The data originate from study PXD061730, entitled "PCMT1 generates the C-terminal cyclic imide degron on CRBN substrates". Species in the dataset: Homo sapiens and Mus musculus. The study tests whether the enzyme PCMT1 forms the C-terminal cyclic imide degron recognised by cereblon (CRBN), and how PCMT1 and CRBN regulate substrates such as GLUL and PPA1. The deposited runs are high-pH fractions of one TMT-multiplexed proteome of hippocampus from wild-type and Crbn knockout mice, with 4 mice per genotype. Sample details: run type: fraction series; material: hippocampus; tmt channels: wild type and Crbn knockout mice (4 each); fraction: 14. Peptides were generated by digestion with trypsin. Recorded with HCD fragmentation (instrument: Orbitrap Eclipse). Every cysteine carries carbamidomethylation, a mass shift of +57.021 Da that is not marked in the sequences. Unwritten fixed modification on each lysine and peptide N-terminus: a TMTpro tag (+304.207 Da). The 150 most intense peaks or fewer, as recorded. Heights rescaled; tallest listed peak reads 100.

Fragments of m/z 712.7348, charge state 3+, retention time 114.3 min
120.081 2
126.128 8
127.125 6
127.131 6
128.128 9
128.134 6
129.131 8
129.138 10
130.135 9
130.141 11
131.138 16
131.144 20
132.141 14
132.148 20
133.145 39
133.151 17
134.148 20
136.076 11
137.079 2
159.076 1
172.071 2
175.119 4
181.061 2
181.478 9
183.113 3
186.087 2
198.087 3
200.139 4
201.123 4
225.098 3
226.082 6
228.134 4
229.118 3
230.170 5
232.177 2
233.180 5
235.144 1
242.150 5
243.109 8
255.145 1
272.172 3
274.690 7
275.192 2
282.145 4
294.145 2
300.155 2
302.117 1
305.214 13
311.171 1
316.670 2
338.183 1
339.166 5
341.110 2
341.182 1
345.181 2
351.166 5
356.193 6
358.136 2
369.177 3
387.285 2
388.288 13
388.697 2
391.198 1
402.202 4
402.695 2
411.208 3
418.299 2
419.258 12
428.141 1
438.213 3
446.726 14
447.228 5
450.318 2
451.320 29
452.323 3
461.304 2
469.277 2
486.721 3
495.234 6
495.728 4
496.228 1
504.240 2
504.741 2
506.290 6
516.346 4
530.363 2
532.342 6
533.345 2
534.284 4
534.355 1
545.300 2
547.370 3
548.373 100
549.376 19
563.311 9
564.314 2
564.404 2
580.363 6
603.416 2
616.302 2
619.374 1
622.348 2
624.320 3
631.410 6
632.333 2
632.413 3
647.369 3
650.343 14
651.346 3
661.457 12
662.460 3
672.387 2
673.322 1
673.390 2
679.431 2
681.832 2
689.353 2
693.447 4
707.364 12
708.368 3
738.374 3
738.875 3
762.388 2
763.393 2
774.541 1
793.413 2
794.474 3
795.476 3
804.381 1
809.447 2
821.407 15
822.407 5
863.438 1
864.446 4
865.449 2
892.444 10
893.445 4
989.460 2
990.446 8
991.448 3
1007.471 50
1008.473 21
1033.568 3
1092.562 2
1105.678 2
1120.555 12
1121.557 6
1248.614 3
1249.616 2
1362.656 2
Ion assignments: 451.320 [y1], 548.373 [y2], 274.690 [y2^2], 661.457 [y3], 774.541 [y4], 419.258 [b1], 506.290 [b2], 563.311 [b3], 650.343 [b4], 707.364 [b5], 821.407 [b6], 892.444 [b7], 1007.471 [b8], 1120.555 [b9], 1248.614 [b10], 1362.656 [b11], 530.363 [y2-18], 545.300 [b3-18], 632.333 [b4-18], 689.353 [b5-18], 804.381 [b6-17], 989.460 [b8-18], 990.446 [b8-17], 622.348 [a4], 793.413 [a6], 864.446 [a7], 1092.562 [a9], 172.071 [internal-GN], 186.087 [internal-NA], 200.139 [internal-NL-28], 201.123 [internal-DL-28], 228.134 [internal-NL], 229.118 [internal-DL], 242.150 [internal-LQ], 243.109 [internal-QN], 300.155 [internal-ADL], 356.193 [internal-LQN], 358.136 [internal-GNAD], 469.277 [internal-LQNL], 305.214 [tag ion], 126.128 [tag reporter], 127.125 [tag reporter], 127.131 [tag reporter], 128.128 [tag reporter], 128.134 [tag reporter], 129.131 [tag reporter], 129.138 [tag reporter], 130.135 [tag reporter], 130.141 [tag reporter], 131.138 [tag reporter], 131.144 [tag reporter], 132.141 [tag reporter], 132.148 [tag reporter], 133.145 [tag reporter], 133.151 [tag reporter], 134.148 [tag reporter], 275.192 [y2^2 M+1], 452.323 [y1 M+1], 549.376 [y2 M+1], 564.314 [b3 M+1], 651.346 [b4 M+1], 662.460 [y3 M+1], 708.368 [b5 M+1], 822.407 [b6 M+1], 865.449 [a7 M+1], 893.445 [b7 M+1], 991.448 [b8-17 M+1], 1008.473 [b8 M+1], 1121.557 [b9 M+1], 1249.616 [b10 M+1]
Candidate: NSGSGNADLQNLLPK 0.99
Mods: only the fixed ones
Calculated mass: 2135.1832 Da
Mass error: -0.3 ppm
Cleavages seen: 14 of 14
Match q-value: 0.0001
Measured neutral mass: 2135.183 Da
Order taken from the database: none